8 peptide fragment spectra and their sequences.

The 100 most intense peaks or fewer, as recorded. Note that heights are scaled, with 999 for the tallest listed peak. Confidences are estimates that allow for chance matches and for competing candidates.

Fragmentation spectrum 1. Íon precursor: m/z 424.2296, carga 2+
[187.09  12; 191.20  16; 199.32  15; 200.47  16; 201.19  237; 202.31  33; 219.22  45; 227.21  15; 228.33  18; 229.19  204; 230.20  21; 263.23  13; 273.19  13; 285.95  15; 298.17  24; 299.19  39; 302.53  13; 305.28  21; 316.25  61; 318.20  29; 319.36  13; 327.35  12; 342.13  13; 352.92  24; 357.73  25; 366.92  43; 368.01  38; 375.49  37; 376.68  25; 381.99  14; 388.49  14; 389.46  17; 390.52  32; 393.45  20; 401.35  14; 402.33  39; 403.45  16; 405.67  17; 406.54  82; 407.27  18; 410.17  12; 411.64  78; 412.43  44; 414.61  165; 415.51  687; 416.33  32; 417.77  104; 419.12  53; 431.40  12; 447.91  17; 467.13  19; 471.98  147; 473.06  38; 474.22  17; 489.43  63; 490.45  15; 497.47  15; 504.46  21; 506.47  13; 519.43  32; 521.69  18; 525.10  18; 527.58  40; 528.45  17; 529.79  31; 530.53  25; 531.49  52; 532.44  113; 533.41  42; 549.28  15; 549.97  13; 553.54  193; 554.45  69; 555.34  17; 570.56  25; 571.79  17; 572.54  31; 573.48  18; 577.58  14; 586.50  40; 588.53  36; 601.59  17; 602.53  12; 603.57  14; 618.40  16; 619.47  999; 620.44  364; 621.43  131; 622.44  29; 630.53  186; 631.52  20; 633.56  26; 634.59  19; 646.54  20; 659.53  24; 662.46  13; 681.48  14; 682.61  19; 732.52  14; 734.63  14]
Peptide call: DLSINSAK - 99%
Bonds covered: 4 of 7
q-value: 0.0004
Residues whose order the peaks leave open: D1-L2, I4-N5, A7-K8
Peaks accounted for: 619.47 y6+, 415.51 parent-H2O++, 620.44 y6+ iso1, 201.19 a2+ or y2-NH3+, 229.19 b2+, 630.53 b6+, 532.44 y5+, 316.25 b3+, 533.41 y5+ iso1, 402.33 y4-NH3+, 298.17 b3-H2O+, 305.28 y3+, 631.52 b6+ iso1

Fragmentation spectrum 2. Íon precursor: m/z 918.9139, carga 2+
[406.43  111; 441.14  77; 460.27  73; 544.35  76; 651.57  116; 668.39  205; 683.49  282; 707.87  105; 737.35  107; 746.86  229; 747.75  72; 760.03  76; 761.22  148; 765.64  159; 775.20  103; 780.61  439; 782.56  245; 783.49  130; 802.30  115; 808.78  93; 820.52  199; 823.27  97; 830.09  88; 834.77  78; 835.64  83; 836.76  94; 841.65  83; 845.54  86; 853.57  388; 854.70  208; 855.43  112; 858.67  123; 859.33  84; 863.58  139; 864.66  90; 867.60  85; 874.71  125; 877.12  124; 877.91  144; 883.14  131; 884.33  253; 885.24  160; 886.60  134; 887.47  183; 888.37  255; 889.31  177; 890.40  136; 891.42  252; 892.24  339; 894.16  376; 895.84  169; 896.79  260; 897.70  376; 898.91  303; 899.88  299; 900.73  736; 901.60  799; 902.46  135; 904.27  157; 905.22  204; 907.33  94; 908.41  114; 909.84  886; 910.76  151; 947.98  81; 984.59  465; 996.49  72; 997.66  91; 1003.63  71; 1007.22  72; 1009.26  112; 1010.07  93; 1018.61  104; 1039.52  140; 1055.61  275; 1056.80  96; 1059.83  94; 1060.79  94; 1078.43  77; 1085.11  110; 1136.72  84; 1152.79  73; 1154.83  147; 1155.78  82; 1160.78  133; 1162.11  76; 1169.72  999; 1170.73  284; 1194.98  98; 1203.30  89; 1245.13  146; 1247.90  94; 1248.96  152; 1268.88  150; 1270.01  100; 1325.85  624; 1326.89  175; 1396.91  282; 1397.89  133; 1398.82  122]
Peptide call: NYYAGVNASDVNYSSGR - 99%
Bonds covered: 8 of 16
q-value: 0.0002
Residues whose order the peaks leave open: N1-Y2, G5-V6, N7-A8, D10-V11, N12-Y13, S14-R17
Peaks accounted for: 1169.72 y11+, 909.84 parent-H2O++, 1325.85 y13+, 984.59 y9+, 780.61 y15++, 853.57 b8+, 897.70 y8+, 1170.73 y11+ iso1, 683.49 y6+, 1396.91 y14+, 1055.61 y10+ or b10+, 782.56 y7+ or b7+, 854.70 b8+ iso1, 668.39 b6+, 1326.89 y13+ iso1, 1397.89 y14+ iso1, 406.43 y4+, 1136.72 b11-H2O+, 835.64 b8-H2O+, 1152.79 y11-NH3+

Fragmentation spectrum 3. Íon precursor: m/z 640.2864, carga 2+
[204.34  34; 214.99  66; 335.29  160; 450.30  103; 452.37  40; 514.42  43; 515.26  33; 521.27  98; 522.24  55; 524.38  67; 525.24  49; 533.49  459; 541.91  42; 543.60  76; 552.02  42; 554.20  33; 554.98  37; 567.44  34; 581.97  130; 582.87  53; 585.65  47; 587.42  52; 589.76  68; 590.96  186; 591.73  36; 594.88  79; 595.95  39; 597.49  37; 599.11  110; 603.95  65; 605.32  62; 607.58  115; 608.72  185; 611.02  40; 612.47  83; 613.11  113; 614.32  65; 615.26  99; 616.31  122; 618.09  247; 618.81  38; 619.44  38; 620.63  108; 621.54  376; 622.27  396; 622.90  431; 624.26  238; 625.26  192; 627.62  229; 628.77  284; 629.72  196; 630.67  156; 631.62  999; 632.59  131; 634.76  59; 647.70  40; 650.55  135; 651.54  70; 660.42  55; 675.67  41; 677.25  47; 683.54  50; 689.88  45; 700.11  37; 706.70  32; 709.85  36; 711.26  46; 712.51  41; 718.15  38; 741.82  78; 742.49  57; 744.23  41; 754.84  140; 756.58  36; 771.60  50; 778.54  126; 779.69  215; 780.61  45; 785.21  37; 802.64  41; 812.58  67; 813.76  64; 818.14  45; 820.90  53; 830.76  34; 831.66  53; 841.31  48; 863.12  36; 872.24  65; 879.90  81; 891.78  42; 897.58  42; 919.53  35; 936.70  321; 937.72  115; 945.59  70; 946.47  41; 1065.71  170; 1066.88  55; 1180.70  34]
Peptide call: VDEGTQEADSTK - 99%
Bonds covered: 7 of 11
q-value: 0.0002
Residues whose order the peaks leave open: G4-T5, E7-A8, S10-K12
Peaks accounted for: 631.62 parent-H2O++, 533.49 y10++, 936.70 y9+, 590.96 y11++, 1065.71 y10+, 335.29 y3+, 650.55 y6+, 581.97 y11-H2O++, 778.54 y7+, 937.72 y9+ iso1, 450.30 y4+, 612.47 b6-H2O+, 651.54 y6+ iso1, 945.59 b9+, 812.58 b8-H2O+, 742.49 b7-NH3+, 1066.88 y10+ iso1, 946.47 b9+ iso1, 1180.70 y11+

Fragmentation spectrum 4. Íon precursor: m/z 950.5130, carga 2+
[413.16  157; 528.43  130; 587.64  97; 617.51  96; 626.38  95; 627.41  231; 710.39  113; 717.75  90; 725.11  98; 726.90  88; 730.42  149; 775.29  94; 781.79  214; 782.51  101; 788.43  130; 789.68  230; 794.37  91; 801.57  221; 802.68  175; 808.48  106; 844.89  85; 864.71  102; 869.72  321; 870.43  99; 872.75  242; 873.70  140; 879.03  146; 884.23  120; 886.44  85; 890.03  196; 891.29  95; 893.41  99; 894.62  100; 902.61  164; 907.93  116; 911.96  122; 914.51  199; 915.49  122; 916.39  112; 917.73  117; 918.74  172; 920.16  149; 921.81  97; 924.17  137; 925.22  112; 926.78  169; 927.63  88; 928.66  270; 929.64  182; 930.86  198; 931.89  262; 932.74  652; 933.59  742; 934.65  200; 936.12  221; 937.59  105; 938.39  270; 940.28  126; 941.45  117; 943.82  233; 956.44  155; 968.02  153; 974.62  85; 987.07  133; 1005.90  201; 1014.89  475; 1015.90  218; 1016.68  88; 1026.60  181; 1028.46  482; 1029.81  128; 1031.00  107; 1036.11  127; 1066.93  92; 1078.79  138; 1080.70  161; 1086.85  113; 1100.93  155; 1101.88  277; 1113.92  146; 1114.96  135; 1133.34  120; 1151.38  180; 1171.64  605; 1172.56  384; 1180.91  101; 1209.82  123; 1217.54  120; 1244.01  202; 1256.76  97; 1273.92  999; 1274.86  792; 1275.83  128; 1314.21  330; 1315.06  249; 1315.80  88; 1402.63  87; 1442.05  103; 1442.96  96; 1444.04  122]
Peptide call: FPTLQAEVAAAAIEALER - 90%
Bonds covered: 8 of 17
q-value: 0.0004
Residues whose order the peaks leave open: F1-L4, A6-E7, A12-I13, E14-R18
Peaks accounted for: 1014.89 y10+, 869.72 b8-NH3+, 872.75 y8+, 943.82 y9+, 801.57 y7+, 1015.90 y10+ iso1, 1113.92 y11+, 873.70 y8+ iso1, 1442.05 y14+, 587.64 b5+, 617.51 y5+, 1442.96 y14+ iso1

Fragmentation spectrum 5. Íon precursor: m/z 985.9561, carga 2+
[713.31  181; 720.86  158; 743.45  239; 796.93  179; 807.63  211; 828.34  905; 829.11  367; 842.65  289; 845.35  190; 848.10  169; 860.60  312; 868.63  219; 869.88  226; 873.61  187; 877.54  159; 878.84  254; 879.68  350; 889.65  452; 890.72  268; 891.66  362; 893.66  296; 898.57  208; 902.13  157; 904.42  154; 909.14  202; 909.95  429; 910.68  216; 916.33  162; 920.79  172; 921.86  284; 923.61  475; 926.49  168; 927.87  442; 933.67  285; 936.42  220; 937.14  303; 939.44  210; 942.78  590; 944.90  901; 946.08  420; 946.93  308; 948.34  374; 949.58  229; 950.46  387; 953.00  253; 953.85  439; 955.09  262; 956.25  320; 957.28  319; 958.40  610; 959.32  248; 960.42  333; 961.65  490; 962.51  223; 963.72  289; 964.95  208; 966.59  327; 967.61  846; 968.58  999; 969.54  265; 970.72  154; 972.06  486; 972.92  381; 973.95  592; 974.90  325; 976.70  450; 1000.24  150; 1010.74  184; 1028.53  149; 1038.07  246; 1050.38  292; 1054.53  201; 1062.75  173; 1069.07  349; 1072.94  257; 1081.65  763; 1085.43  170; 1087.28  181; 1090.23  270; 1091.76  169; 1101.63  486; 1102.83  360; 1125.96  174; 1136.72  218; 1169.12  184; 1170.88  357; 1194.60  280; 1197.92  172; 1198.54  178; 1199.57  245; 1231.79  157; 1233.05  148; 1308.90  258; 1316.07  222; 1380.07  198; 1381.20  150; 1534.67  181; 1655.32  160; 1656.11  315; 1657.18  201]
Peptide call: YEEAVANLATTEM(ox)EVER - 90%
Bonds covered: 4 of 16
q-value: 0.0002
Residues whose order the peaks leave open: E2-N7, T10-R17
Peaks accounted for: 1081.65 y9+, 961.65 b9+, 976.70 parent-H2O++, 1194.60 y10+, 962.51 b9+ iso1, 904.42 y16++

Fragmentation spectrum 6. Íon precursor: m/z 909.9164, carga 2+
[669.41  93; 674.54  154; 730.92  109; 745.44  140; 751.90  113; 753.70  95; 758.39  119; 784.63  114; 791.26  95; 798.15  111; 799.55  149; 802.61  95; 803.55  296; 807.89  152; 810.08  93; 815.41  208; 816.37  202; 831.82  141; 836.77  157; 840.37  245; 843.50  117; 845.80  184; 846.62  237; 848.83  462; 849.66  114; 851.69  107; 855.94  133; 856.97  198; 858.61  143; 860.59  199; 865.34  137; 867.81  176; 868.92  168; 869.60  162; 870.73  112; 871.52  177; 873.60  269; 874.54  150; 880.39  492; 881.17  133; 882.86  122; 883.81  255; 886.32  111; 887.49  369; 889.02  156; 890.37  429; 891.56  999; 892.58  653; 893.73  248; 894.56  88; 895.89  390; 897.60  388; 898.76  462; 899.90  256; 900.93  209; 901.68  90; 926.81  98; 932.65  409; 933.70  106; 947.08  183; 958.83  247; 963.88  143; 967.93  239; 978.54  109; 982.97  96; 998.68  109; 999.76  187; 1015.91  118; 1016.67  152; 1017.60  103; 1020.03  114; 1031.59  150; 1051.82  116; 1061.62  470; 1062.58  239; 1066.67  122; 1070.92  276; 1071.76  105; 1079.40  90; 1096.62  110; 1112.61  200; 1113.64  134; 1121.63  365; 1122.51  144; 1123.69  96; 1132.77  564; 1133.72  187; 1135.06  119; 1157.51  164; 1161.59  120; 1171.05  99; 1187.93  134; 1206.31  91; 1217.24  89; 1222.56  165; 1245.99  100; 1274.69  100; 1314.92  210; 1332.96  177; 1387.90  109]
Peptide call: ELDESLAEEEEIDAAR - 99%
Bonds covered: 6 of 15
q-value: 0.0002
Residues whose order the peaks leave open: E1-L6, I12-R16
Peaks accounted for: 1132.77 y10+, 1061.62 y9+, 932.65 y8+, 887.49 b8+, 803.55 y7+, 1062.58 y9+ iso1, 1133.72 y10+ iso1, 674.54 y6+, 1016.67 b9+, 933.70 y8+ iso1, 1017.60 b9+ iso1, 1274.69 b11+, 669.41 b6-H2O+

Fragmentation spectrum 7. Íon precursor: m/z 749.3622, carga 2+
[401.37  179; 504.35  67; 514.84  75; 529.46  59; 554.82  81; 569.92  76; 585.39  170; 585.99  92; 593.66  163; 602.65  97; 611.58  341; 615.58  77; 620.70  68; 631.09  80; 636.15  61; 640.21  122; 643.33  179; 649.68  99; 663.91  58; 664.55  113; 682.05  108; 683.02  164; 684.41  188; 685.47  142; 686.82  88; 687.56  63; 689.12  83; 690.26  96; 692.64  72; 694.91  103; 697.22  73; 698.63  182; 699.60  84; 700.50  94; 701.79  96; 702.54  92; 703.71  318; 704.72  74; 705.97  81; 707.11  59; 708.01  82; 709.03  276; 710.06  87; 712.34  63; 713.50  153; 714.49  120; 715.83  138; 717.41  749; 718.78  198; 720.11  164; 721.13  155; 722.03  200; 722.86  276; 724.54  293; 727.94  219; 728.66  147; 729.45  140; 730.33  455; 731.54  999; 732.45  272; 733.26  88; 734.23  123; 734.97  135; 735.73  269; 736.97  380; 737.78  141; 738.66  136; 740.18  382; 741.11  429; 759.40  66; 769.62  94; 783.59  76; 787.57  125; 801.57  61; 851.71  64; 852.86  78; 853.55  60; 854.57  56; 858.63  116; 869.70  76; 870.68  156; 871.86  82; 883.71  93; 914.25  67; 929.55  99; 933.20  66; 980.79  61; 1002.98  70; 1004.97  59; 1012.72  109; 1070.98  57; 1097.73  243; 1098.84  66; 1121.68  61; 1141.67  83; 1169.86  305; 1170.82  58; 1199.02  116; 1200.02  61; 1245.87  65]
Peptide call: VAEGEENASPLPER - 99%
Bonds covered: 8 of 13
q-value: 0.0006
Residues whose order the peaks leave open: V1-A2, E3-G4, P10-L11, P12-R14
Peaks accounted for: 740.18 parent-H2O++, 611.58 y5+, 1097.73 b11+, 698.63 y6+, 401.37 y3+, 664.55 y12++, 1012.72 y9+, 769.62 y7+, 883.71 y8+, 699.60 y6+ iso1, 1141.67 y10+, 615.58 b6+, 783.59 b8-NH3+, 1098.84 b11+ iso1, 712.34 b7-NH3+

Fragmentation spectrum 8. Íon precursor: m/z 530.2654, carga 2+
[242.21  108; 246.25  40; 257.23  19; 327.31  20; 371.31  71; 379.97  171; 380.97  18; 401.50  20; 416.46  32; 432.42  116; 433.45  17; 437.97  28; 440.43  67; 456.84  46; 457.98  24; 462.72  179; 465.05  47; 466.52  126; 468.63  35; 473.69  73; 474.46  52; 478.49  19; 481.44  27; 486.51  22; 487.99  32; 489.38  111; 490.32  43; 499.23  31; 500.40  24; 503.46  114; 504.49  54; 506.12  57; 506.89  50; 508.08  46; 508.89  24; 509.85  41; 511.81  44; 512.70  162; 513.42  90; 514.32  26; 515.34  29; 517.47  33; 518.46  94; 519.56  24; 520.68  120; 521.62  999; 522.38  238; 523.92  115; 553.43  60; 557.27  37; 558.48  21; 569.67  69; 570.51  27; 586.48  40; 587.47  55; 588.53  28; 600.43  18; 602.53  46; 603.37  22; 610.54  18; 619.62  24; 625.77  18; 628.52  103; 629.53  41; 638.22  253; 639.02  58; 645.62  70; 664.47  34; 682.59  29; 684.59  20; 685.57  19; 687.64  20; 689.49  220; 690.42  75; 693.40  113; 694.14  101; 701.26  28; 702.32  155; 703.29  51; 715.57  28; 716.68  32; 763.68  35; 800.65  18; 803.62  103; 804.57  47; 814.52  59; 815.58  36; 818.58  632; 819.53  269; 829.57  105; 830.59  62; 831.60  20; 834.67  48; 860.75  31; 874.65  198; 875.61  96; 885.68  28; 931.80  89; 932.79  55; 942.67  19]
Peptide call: LQEWAGEAR - 99%
Bonds covered: 5 of 8
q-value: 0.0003
Residues whose order the peaks leave open: L1-Q2, G6-E7, A8-R9
Peaks accounted for: 521.62 parent-H2O++, 818.58 y7+, 819.53 y7+ iso1, 689.49 y6+, 432.42 y4+, 503.46 y5+, 242.21 b2+, 628.52 b5+, 690.42 y6+ iso1, 371.31 b3+, 814.52 b7+, 629.53 b5+ iso1, 246.25 y2+, 815.58 b7+ iso1, 433.45 y4+ iso1

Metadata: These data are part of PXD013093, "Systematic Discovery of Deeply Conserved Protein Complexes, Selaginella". The sample material stems from Selaginella moellendorffii. Co-fractionation mass spectrometry of a native protein extract from the spike moss Selaginella moellendorffii to discover conserved protein complexes. One extract from green tissue was separated by size exclusion chromatography and by a triple-column ion exchange series, and each fraction was analysed by LC-MS/MS. Protein digestion was performed with trypsin. Spectrometer: Orbitrap Fusion Lumos. MS2 resolution: low (0.5 m/z tolerance).